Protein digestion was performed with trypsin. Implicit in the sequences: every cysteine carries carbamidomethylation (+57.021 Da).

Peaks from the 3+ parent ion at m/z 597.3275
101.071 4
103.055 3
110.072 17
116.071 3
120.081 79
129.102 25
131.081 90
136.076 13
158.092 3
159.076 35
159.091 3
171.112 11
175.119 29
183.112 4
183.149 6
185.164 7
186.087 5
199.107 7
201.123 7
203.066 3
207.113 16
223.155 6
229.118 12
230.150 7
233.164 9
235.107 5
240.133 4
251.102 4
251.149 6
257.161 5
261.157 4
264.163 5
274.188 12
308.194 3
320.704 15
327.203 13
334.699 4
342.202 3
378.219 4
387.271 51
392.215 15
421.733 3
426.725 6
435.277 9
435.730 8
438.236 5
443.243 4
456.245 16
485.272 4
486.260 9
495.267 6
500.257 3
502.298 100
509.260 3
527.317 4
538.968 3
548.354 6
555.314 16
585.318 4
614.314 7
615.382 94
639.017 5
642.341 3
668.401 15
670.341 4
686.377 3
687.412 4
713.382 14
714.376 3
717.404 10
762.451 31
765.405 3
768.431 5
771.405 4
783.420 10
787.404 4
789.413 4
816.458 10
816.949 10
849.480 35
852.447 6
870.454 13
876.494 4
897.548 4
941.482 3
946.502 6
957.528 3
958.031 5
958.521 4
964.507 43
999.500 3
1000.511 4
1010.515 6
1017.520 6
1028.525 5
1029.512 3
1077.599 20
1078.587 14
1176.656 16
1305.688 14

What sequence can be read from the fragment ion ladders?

The 3+ precursor ion, m/z 597.3275, has neutral mass 1788.961 Da.

Beginning at water plus a proton (19.018), read the y ions from the C-terminus:
y1 175.119: +156.101 = R
y2 274.188: +99.069 = V
y3 387.271: +113.083 = L/I
y4 502.298: +115.027 = D
y5 615.382: +113.084 = L/I
y6 762.451: +147.069 = F
y7 849.480: +87.029 = S
y8 964.507: +115.027 = D
y9 1077.599: +113.092 = L/I
y10 1176.656: +99.057 = V
y11 1305.688: +129.032 = E
Spacing between the final y ion and MH+: 484.28 = an unread stretch

From a start of one proton (1.007), the b ions read from the N-terminal end:
b2 159.076: +158.069 = maybe A + S, or G + T; order not shown
b ion 485.272: +326.196 = an unread stretch
b ion 614.314: +129.042 = E
b ion 713.382: +99.068 = V
b ion 941.482: +228.100 = maybe D + L/I, or E + V, or M + P, or N + N; order not shown
b ion 1028.525: +87.043 = S

So far the sequence reads {158.069}{326.196}EVLDSFLDLVR, with masses in place of the unread parts. I and L are not distinguished.

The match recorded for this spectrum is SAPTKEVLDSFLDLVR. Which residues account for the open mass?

158.069: SA, 158.069 by calculation
326.196: PTK, 326.195 by calculation
Total: 1788.962 Da calculated, 1788.961 Da from the precursor.

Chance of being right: 99%
Peak identities:
175.119 → y_1
274.188 → y_2
387.271 → y_3
502.298 → y_4
615.382 → y_5
308.194 → y_5^2+
762.451 → y_6
849.480 → y_7
964.507 → y_8
1077.599 → y_9
1176.656 → y_10
1305.688 → y_11
717.404 → y_12^2+
816.458 → y_14^2+
159.076 → b_2
485.272 → b_5
614.314 → b_6
713.382 → b_7
941.482 → b_9
1028.525 → b_10
158.092 → y_1-NH3
257.161 → y_2-NH3
946.502 → y_8-H2O
1010.515 → b_10-H2O
131.081 → a_2
171.112 → internal PT-CO
199.107 → internal PT
201.123 → internal EV-CO
203.066 → internal DS
207.113 → internal SF-CO
229.118 → internal EV
230.150 → internal TK
235.107 → internal SF
327.203 → internal PTK
342.202 → internal EVL
456.245 → internal PTKE
555.314 → internal PTKEV
668.401 → internal PTKEVL
120.081 → F immonium